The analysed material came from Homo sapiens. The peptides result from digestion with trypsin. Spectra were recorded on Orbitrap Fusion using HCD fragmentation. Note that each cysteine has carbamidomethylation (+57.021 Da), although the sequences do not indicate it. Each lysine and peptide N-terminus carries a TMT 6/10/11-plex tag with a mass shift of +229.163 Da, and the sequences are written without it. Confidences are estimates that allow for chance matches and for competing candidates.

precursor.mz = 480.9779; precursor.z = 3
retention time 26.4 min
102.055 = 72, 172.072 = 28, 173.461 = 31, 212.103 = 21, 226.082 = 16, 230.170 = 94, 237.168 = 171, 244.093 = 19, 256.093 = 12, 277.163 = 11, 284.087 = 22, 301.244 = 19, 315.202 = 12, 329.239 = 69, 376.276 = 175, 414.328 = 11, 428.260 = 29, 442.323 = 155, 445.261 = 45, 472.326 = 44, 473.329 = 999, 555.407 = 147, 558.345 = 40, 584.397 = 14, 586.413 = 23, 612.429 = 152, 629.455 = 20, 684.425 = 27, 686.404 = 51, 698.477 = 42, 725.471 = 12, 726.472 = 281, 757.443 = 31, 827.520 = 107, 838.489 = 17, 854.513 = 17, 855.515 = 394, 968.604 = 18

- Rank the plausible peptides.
  VILGNELPK
Posterior probability: 99%

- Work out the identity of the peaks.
  376.276 -> y1 | 473.329 -> y2 | 237.168 -> y2++ | 586.413 -> y3 | 329.239 -> b1 | 442.323 -> b2 | 555.407 -> b3 | 612.429 -> b4 | 726.472 -> b5 | 855.515 -> b6 | 968.604 -> b7 | 838.489 -> b6-NH3 | 301.244 -> a1 | 414.328 -> a2 | 698.477 -> a5 | 827.520 -> a6 | 172.072 -> internal GN | 226.082 -> internal NE-H2O | 244.093 -> internal NE | 102.055 -> E immonium | 230.170 -> cleaved tag
Probably mixed in: SQIQAPNPK (3+, m/z 480.96): 445.261 -> b2 | 558.345 -> b3 | 684.425 -> y4 | 686.404 -> b4 | 757.443 -> b5